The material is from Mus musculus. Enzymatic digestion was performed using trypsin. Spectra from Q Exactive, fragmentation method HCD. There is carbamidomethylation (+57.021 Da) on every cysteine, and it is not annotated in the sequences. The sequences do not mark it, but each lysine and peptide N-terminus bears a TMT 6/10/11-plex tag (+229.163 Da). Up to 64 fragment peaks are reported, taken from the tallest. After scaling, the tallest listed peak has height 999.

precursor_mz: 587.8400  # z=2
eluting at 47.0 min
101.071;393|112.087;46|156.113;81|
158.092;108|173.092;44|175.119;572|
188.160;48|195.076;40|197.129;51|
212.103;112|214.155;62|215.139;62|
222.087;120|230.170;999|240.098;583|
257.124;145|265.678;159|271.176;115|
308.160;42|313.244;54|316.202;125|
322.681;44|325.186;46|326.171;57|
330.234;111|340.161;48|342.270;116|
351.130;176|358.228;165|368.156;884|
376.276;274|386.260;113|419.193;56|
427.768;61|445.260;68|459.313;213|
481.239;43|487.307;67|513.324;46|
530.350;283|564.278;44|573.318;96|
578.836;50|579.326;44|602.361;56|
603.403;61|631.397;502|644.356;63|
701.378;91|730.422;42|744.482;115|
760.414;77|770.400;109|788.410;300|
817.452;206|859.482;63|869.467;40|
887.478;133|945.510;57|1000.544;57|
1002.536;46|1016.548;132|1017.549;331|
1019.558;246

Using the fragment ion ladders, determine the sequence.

The 2+ precursor at m/z 587.8400 corresponds to a neutral mass of 1173.665 Da.

y-ion ladder, read starting at the C-terminus, from H2O plus a proton (19.018):
y1 175.119: +156.101 = R
y 602.361: +427.242 = a gap, left open
y 730.422: +128.061 = Q
y 817.452: +87.030 = S
From the end of the y ladder to the whole peptide (MH+): 357.22 = Q with the terminal +229.16

The b-ion series, read from the N-terminus, with a start of 1.007 (one proton):
b1 358.228: +357.221 = Q with the terminal +229.16
b2 445.260: +87.032 = S
b3 573.318: +128.058 = Q
b4 644.356: +71.038 = A
b5 701.378: +57.022 = G
b6 788.410: +87.032 = S
b7 887.478: +99.068 = V
(MH+ - H2O) less the final b ion: 269.18 = a gap that fits L/I + R (order open)

b 887.478 plus y 175.119 differs from the neutral mass plus two protons by 113.08 = L/I

Peptide: QSQAGSVLR | calculated mass: 1173.667 Da. Note that the steps do not separate L from I.

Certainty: very strong, 99%
Peak identities:
cleaved tag 230.170
y1 175.119
immonium Q 101.071
b6 788.410
y8 817.452
b1 358.228
internal QAG 257.124
b7 887.478
y2-NH3 271.176
a1 330.234
b6-H2O 770.400
y1-NH3 158.092
b3 573.318
b5 701.378
a6 760.414
b2 445.260
b4 644.356
a7 859.482
y6 602.361
prec-H2O^2 578.836
immonium R-NH3 112.087
prec-NH3^2 579.326
y7 730.422
b7-H2O 869.467